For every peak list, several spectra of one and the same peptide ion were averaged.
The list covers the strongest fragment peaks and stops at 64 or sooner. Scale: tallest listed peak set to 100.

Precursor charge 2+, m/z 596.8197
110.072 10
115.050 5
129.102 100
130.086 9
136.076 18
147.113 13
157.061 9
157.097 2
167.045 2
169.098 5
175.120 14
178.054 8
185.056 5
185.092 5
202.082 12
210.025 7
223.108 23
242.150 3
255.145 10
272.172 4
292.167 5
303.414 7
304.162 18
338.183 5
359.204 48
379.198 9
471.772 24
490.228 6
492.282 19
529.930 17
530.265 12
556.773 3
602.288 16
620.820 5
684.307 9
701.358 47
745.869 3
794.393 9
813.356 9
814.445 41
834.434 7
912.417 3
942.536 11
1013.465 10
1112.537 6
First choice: SYKIVQDPSR
Confidence in the match: very high, 99%
Competing matches: none
Modified residues: none
Chemical formula: C52H85N15O17
Share of listed intensity explained: 47%
Bond coverage: 6 of 9
Taxon: Escherichia coli
Fragment ions: imm. Y = 136.076 | internal-PS-CO = 157.097 | y1 = 175.120 | internal-PS = 185.092 | a2 = 223.108 | internal-YK = 292.167 | y3 = 359.204 | b3 = 379.198 | y8++ = 471.772 | b4 = 492.282 | y5 = 602.288 | y6 = 701.358 | y7 = 814.445 | b7 = 834.434 | y8 = 942.536

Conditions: The sample under study is from Escherichia coli. The fragments were produced by HCD.